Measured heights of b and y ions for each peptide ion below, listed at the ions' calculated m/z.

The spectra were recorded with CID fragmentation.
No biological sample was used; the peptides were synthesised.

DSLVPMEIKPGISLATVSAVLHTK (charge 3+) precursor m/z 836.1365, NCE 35
<248.160, 1> y2
<299.190, 1> y5++
<316.150, 5> b3
<378.224, 1> y7++
<385.219, 1> y3
<415.219, 4> b4
<427.758, 1> y8++
<478.282, 1> y9++
<498.303, 1> y4
<512.271, 1> b5
<513.801, 1> y10++
<555.797, 1> b10++
<570.343, 1> y11++
<584.308, 1> b11++
<597.372, 1> y5
<643.312, 1> b6
<668.409, 1> y6
<670.401, 1> y13++
<684.366, 1> b13++
<740.908, 1> b14++
<747.438, 1> y15++
<755.441, 5> y7
<772.355, 1> b7
<776.426, 1> b15++
<811.485, 3> y16++
<826.950, 1> b16++
<854.509, 2> y8
<868.027, 3> y17++
<876.484, 1> b17++
<885.439, 1> b8
<920.000, 1> b18++
<932.549, 1> y18++
<955.519, 3> b19++
<955.557, 3> y9
<998.069, 2> y19++
<1005.053, 1> b20++
<1013.534, 1> b9
<1026.594, 1> y10
<1046.595, 100> y20++
<1061.595, 1> b21++
<1096.130, 2> y21++
<1110.586, 1> b10
<1130.125, 2> b22++
<1139.678, 1> y11
<1152.672, 1> y22++
<1167.608, 1> b11
<1180.648, 1> b23++
<1226.710, 1> y12
<1280.692, 1> b12
<1367.724, 1> b13
<1396.816, 1> y14
<1480.808, 1> b14
<1493.869, 1> y15
<1551.845, 1> b15
<1621.964, 1> y16
<1735.048, 1> y17

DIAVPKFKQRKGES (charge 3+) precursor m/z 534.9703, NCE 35
<229.118, 6> b2
<235.092, 1> y2
<288.659, 1> y5++
<292.114, 1> y3
<300.155, 7> b3
<352.688, 1> y6++
<386.224, 1> b7++
<399.224, 2> b4
<416.735, 1> y7++
<420.209, 1> y4
<450.271, 1> b8++
<490.270, 1> y8++
<514.300, 1> b9++
<554.317, 1> y9++
<576.310, 1> y5
<592.351, 1> b10++
<602.844, 25> y10++
<624.372, 1> b6
<652.378, 8> y11++
<656.398, 1> b11++
<684.909, 1> b12++
<687.896, 100> y12++
<704.369, 1> y6
<744.438, 1> y13++
<749.430, 2> b13++
<771.440, 1> b7
<832.464, 1> y7
<899.535, 1> b8
<979.532, 1> y8
<1107.627, 1> y9
<1204.680, 1> y10

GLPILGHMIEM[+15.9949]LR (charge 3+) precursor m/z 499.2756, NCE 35
<171.113, 4> b2
<175.119, 1> y1
<268.166, 1> b3
<282.644, 1> y4++
<288.203, 1> y2
<339.186, 1> y5++
<344.711, 1> b7++
<381.250, 3> b4
<404.706, 1> y6++
<410.231, 1> b8++
<435.238, 1> y3
<466.773, 8> b9++
<473.236, 1> y7++
<494.334, 1> b5
<531.294, 1> b10++
<551.355, 1> b6
<558.289, 7> y9++
<564.281, 6> y4
<604.812, 1> b11++
<614.831, 6> y10++
<661.354, 1> b12++
<663.357, 100> y11++
<677.365, 1> y5
<688.414, 1> b7
<808.406, 1> y6
<819.455, 1> b8
<932.539, 1> b9

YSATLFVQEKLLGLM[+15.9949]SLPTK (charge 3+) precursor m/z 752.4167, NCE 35
<248.160, 2> y2
<251.103, 5> b2
<273.168, 1> y5++
<322.140, 1> b3
<345.213, 54> y3
<403.228, 4> y7++
<423.187, 5> b4
<431.739, 5> y8++
<458.297, 26> y4
<488.281, 12> y9++
<536.271, 8> b5
<544.823, 2> y10++
<545.329, 18> y5
<584.306, 7> b10++
<608.870, 4> y11++
<640.848, 23> b11++
<673.392, 5> y12++
<683.340, 18> b6
<692.365, 26> y6
<697.390, 23> b12++
<725.901, 8> b13++
<737.421, 18> y13++
<782.408, 15> b7
<782.443, 15> b14++
<786.955, 13> y14++
<805.449, 13> y7
<855.960, 14> b15++
<860.489, 84> y15++
<862.470, 100> y8
<899.476, 47> b16++
<910.467, 2> b8
<917.031, 32> y16++
<967.555, 33> y17++
<975.554, 19> y9
<1003.074, 64> y18++
<1004.545, 38> b18++
<1039.510, 5> b9
<1046.590, 21> y19++
<1088.638, 4> y10
<1167.604, 6> b10
<1280.688, 10> b11
<1345.776, 1> y12
<1393.773, 7> b12
<1450.794, 2> b13
<1563.878, 1> b14
<1710.913, 1> b15

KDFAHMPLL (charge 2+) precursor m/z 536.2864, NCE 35
<244.129, 5> b2
<245.186, 3> y2
<300.150, 1> b5++
<341.191, 1> y6++
<342.239, 32> y3
<365.671, 2> b6++
<391.198, 2> b3
<414.197, 11> b7++
<414.725, 11> y7++
<462.235, 25> b4
<470.739, 100> b8++
<473.279, 18> y4
<599.294, 22> b5
<610.338, 11> y5
<681.375, 2> y6
<730.334, 58> b6
<827.387, 3> b7
<828.444, 10> y7
<940.471, 7> b8
<943.471, 31> y8

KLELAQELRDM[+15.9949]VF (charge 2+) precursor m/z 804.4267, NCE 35
<242.186, 4> b2
<265.155, 1> y2
<342.208, 3> b6++
<371.229, 6> b3
<412.190, 14> y3
<463.226, 1> y7++
<463.271, 1> b8++
<484.313, 7> b4
<527.217, 6> y4
<527.255, 6> y8++
<541.322, 11> b9++
<555.350, 8> b5
<562.774, 5> y9++
<598.835, 4> b10++
<619.316, 13> y10++
<672.353, 41> b11++
<683.318, 11> y5
<683.409, 11> b6
<683.837, 11> y11++
<721.887, 100> b12++
<740.379, 20> y12++
<796.402, 48> y6
<812.451, 3> b7
<925.445, 9> y7
<925.535, 9> b8
<1053.503, 7> y8
<1081.636, 10> b9
<1124.541, 8> y9
<1196.663, 8> b10
<1237.625, 6> y10
<1343.699, 3> b11
<1366.667, 8> y11
<1442.767, 1> b12
<1479.751, 9> y12